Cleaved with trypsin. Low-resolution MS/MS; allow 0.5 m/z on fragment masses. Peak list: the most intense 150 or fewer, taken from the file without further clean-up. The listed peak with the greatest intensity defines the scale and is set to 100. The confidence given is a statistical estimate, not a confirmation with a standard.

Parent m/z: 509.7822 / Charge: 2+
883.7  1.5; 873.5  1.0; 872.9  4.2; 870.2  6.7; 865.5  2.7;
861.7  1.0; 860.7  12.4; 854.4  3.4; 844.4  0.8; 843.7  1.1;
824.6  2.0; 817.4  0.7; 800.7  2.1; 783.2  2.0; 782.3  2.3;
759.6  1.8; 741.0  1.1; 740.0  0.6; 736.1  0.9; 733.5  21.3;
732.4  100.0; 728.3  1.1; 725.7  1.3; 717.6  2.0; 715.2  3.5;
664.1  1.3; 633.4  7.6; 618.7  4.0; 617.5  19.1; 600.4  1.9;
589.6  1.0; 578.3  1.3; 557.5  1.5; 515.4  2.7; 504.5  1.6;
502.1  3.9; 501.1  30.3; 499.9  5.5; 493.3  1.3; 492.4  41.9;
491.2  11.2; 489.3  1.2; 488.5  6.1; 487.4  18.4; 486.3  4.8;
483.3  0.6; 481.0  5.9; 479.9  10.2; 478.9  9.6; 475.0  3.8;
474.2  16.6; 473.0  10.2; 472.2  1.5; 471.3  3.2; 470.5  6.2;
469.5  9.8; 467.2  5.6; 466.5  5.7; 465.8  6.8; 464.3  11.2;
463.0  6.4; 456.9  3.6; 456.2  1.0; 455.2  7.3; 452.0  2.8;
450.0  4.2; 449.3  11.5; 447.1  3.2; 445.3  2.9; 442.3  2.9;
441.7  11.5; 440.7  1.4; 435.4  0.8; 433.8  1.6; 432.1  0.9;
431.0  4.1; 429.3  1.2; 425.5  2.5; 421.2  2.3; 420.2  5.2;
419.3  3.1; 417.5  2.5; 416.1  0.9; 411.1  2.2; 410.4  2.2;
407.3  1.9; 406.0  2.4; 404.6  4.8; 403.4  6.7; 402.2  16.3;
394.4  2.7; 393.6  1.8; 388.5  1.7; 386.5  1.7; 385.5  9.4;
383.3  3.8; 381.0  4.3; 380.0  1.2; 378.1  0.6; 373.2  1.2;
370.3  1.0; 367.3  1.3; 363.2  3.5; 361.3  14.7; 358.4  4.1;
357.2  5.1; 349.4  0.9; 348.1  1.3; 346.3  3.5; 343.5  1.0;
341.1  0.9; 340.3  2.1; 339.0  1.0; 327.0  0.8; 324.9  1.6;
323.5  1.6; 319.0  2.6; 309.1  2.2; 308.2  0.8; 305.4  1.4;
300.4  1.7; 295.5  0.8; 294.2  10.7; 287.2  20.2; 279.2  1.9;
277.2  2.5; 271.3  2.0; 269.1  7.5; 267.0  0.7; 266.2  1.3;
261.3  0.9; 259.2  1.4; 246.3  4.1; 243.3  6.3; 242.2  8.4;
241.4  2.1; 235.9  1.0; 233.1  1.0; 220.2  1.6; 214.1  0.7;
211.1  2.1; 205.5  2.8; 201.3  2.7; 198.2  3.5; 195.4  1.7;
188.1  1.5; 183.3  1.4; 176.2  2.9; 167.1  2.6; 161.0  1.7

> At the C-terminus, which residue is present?
Lysine, K.

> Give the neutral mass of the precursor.
Evaluating 2 × (m/z − 1.00728) gives 1017.550 Da.

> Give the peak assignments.
y2	294.2
y5	617.5
y6	732.4
y7	860.7
b2	287.2
b3	402.2
y2-NH3	277.2
b2-H2O	269.1
b7-H2O	854.4
parent-H2O^2	501.1
y5 isotope	618.7
y6 isotope	733.5
y7 isotope	861.7

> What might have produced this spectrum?
[+57.0215]-TQDLPLFK - 0.90

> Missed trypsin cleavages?
The peptide contains none.

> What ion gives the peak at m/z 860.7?
Assignment for m/z 860.7: y7, i.e. the last 7 residues (QDLPLFK), charge 1+.

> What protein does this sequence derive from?
Phosphatidylinositol-specific phospholipase C X domain-containing protein (M408DRAFT_331671, A0A0C2X5Z1), residues 33 to 40.